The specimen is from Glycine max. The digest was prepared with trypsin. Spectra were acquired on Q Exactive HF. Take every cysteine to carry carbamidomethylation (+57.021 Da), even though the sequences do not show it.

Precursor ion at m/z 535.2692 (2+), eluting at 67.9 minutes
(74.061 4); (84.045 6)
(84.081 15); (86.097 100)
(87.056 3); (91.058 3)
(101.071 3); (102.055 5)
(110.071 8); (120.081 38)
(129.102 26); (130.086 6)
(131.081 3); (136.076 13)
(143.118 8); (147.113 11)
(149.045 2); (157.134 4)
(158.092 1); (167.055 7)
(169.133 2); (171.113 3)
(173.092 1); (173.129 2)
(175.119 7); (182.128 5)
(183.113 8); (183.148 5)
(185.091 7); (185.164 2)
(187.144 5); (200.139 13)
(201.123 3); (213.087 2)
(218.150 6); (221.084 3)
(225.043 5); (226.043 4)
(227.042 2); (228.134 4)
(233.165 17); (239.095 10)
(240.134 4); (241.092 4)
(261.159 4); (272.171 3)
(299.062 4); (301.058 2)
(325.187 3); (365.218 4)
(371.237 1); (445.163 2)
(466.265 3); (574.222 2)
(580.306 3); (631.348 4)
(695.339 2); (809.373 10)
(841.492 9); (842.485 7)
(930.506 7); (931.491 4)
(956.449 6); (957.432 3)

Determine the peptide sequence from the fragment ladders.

Precursor neutral mass is 1068.524 Da (m/z 535.2692, charge state 2+).

y ladder from the C-terminus, baseline water + proton = 19.018:
y1 147.113: +128.095 = K
y2 218.150: +71.037 = A
y3 365.218: +147.068 = F
y4 466.265: +101.047 = T
y5 580.306: +114.041 = N
y6 695.339: +115.033 = D
y7 809.373: +114.034 = N
y8 956.449: +147.076 = F
The gap from the last y ion to the whole peptide (MH+) is 113.08, which corresponds to L/I

The peptide assignment is IFNDNTFAK, for which the calculated mass is 1068.524 Da. Note that the steps do not separate L from I.

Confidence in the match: 99%
Peak identities: y1+ (147.113); y2+ (218.150); y3+ (365.218); y4+ (466.265); y5+ (580.306); y6+ (695.339); y7+ (809.373); y8+ (956.449); b2+ (261.159); y1-H2O+ (129.102); y1-NH3+ (130.086); y2-H2O+ (200.139); y2-NH3+ (201.123); a2+ (233.165); Imm-T (74.061); Imm-K-NH3 (84.081); Imm-L/I (86.097); Imm-N (87.056); Imm-F (120.081)